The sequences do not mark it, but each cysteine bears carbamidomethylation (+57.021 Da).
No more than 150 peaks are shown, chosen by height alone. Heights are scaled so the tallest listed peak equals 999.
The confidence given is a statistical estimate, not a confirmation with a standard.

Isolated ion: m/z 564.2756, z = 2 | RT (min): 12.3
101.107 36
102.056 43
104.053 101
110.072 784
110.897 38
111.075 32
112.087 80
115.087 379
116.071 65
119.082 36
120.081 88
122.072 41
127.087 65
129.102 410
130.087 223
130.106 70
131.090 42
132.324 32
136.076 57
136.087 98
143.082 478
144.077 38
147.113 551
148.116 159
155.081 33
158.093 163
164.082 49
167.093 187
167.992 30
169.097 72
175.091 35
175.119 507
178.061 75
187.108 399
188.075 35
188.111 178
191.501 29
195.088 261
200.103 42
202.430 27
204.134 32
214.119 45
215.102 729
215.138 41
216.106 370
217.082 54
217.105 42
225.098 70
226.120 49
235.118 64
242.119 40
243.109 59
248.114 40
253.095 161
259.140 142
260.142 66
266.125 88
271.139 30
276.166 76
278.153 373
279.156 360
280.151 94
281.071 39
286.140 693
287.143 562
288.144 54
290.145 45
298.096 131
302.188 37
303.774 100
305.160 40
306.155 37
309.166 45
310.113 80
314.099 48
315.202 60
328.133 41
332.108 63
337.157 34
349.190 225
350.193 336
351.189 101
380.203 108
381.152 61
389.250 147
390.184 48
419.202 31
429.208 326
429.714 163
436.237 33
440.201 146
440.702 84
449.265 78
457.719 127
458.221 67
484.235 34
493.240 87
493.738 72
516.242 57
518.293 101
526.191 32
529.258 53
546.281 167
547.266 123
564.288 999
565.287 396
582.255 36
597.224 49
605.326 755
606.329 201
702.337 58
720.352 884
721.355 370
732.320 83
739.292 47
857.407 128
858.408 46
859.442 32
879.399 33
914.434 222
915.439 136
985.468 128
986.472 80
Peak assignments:
immonium E 102.06
immonium H 110.07
immonium H+i 111.08
immonium R-17 112.09
a2 115.09
b2 143.08
y1-17 158.09
internal GH-28 167.09
y1 175.12
internal GH 195.09
internal AAG 200.10
b3 214.12
internal IT 215.14
internal SE 217.08
internal HD-28 225.10
internal HD 253.10
y2-17 259.14
internal AGH 266.13
b4 271.14
y2 276.17
internal GHD 310.11
internal DSE-18 314.10
internal DSE 332.11
internal AGHD 381.15
y3 389.25
b5-18 390.18
y7(2+) 429.21
y7(2+)+i 429.71
y8(2+) 457.72
y8(2+)+i 458.22
y9-18(2+) 484.24
y9(2+) 493.24
y9(2+)+i 493.74
y4 518.29
y5 605.33
y5+i 606.33
y6-18 702.34
y6 720.35
y6+i 721.36
y7 857.41
y7+i 858.41
y8 914.43
y8+i 915.44
y9 985.47
y9+i 986.47
Peptide candidates:
1. AAAGHDSEITR (0.99)
PTMs: none; Elemental formula: C45H74N16O18; Monoisotopic mass: 1126.5367 Da; Share of listed intensity explained: 43%; Bond coverage: 9 of 10; Protein match: Neuroligin (Nlg2, Q6NR70); Order not shown by the fragments: none

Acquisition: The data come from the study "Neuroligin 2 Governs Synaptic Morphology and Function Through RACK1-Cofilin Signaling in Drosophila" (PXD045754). Sampled organism(s): Drosophila melanogaster. Protein digestion was performed with trypsin. Fragmentation by HCD; spectra measured on Q Exactive.